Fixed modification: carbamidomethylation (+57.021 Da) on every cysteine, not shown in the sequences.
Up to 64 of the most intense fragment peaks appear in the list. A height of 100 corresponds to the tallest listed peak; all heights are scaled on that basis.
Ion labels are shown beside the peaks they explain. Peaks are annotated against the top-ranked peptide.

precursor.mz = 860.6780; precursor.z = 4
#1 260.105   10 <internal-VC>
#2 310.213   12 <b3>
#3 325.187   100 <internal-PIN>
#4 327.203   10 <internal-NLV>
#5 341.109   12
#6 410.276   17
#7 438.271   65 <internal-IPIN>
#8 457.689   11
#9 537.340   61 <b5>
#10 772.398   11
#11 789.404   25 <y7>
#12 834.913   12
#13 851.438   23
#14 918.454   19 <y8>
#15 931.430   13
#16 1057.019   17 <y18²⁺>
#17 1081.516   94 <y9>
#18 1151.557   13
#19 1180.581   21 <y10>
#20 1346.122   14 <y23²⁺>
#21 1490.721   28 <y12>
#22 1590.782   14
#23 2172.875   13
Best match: VIPINLVCETGMTDVHAVFYVYENEEAAKK, probability 90%
Formula: C154H239N37O48S2 | Monoisotopic mass: 3438.6840 Da | Error: -0.3 ppm | Bond coverage: 9 of 29 | Species: Nitrososphaera viennensis | Neutral mass: 3438.683 Da | Order not fixed by the main ion series: V1-P3, I4-N5, L6-V7, C8-M12, T13-V18, F19-Y20, N24-K30

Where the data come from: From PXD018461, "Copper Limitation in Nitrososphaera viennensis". Sample species: Nitrososphaera viennensis EN76. Proteolytic enzyme: trypsin. Tandem mass spectra were obtained on Q Exactive Plus. Multiply charged fragments may be listed at their singly charged m/z, since the data were charge-deconvoluted.